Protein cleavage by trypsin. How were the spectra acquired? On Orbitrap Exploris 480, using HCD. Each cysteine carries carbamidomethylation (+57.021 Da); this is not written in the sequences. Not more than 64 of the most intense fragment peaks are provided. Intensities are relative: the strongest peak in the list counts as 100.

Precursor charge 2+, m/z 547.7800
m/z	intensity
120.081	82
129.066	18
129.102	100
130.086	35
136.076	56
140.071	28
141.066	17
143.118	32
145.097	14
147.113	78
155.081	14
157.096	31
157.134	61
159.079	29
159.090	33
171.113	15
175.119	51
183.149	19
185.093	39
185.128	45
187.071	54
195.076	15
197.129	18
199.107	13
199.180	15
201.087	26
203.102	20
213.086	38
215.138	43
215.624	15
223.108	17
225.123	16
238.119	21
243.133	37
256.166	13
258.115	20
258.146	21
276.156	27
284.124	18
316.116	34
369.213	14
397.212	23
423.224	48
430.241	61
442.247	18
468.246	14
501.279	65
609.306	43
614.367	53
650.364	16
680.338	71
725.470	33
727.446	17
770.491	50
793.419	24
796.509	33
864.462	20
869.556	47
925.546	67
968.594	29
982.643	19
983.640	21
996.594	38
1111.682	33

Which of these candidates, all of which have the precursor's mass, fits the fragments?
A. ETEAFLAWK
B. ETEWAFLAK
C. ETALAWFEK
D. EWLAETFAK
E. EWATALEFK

C: ETALAWFEK. Count the b and y ions that match: 2 for A, 2 for B, 8 for C, 1 for D and 2 for E.

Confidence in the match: confident, 99%
What each peak is: y1-18 129.102, imm F 120.081, y1 147.113, y5 680.338, y3 423.224, y4 609.306, b2-18 213.086, y1-17 130.086, imm W 159.090, y2 276.156, y6 793.419, y6(2+) 397.212, y2-18 258.146, a2 203.102, y7 864.462, b3-18 284.124, internal ALAW 442.247, b5-18 468.246, internal ALA 256.166